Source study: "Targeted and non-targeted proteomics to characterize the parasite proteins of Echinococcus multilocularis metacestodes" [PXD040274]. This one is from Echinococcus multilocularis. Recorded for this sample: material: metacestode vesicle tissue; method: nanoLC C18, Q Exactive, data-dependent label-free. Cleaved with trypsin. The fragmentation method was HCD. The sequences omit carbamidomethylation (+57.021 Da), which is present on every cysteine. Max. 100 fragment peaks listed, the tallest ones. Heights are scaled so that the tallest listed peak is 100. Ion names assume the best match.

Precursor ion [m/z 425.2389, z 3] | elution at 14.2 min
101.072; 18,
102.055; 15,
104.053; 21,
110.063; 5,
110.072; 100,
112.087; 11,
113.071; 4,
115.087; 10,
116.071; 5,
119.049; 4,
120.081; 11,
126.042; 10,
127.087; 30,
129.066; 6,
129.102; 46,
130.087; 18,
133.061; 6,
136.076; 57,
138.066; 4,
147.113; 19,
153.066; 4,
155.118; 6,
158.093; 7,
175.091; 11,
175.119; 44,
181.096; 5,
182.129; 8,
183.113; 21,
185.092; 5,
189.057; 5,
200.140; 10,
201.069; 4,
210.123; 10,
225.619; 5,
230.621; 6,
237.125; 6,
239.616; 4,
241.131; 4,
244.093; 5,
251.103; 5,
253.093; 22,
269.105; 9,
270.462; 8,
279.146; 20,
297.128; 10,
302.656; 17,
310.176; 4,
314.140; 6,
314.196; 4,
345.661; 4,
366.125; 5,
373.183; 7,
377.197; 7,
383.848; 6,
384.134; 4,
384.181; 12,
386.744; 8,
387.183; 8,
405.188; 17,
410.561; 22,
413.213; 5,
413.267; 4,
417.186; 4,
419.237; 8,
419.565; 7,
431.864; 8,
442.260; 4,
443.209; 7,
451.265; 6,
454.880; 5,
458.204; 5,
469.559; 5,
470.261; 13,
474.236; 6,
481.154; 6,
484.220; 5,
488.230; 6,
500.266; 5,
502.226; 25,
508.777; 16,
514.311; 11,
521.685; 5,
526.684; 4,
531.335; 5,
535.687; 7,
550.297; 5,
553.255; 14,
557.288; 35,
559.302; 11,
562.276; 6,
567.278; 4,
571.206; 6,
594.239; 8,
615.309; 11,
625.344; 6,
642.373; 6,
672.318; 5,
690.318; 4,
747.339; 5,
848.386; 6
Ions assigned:
ion	m/z
y1	175.12
b4	502.23
immonium Q	101.07
y8^2	508.78
immonium E	102.06
immonium R-NH3	112.09
b5	615.31
y4-NH3	514.31
parent-H2O^3	419.24
y6^2	386.74
b3	373.18
y1-NH3	158.09
parent-NH3^3	419.57
y5-NH3	642.37
y7^2	451.27
b4-H2O	484.22
y4	531.34
b9^2	550.30
y8-NH3^2	500.27
y2-NH3	314.20
y7-H2O^2	442.26
b2-NH3	241.13
Peptide matches: {"TRDEIQTVRR": "confident, 99%"}
PTMs: none
Formula: C51H92N20O18
Theoretical neutral mass: 1272.6898 Da
Bonds covered: 6 of 9
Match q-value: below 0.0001
Organism: Echinococcus multilocularis
Measured neutral mass: 1272.695 Da
Stretches of unproven order: T1-R2, T7-R9
Likely interfering peptide: AMDQEHHTGHFACR, charge 4, m/z 424.93; its peaks: y4 553.26, y5 690.32, y6 747.34, y7 848.39